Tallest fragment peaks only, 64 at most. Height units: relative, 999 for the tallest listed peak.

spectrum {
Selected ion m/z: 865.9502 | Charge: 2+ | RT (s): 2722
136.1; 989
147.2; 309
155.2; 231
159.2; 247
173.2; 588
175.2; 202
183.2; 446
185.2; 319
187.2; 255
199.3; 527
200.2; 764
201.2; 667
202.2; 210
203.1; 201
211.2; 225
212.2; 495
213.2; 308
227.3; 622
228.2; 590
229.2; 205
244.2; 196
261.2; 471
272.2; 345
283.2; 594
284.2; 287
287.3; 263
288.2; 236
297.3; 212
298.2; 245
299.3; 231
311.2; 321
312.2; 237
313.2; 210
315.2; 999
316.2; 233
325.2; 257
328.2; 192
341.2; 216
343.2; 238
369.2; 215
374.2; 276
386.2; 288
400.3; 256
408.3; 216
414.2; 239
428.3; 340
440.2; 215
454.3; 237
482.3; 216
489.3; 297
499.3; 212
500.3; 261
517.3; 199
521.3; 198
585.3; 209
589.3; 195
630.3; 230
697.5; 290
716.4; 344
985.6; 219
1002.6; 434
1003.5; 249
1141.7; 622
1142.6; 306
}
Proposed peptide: LSDSNLVSQALNDINK (prob. 99%)
Mods: none | Error: +0.7 ppm | Bond coverage: 9 of 15 | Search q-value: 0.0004 | Protein match: Protein PRRC2C isoform X1 (LOC409242, A0A7M7GBQ7) | Organism: Apis mellifera | Residues whose order the peaks leave open: L1-D3, S4-N5, S8-A10, L11-N12
Annotated peaks:
147.2 → y1
173.2 → a2
183.2 → b2-H2O
244.2 → y2-NH3
261.2 → y2
298.2 → b3-H2O
316.2 → b3
374.2 → y3
489.3 → y4
499.3 → b5-H2O
500.3 → b5-NH3
517.3 → b5
585.3 → y5-H2O
630.3 → b6
716.4 → y6
1002.6 → y9
1003.5 → y9 iso1

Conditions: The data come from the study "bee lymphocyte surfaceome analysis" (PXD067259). The sample originates from Apis mellifera. The sample: material: hemocytes; extract: cell-surface tryptic shaving peptides. Proteins were digested with trypsin. Fragmentation was carried out by HCD, with Orbitrap Exploris 240 as the instrument. Fragments were measured at unit resolution, so match them within 0.5 m/z.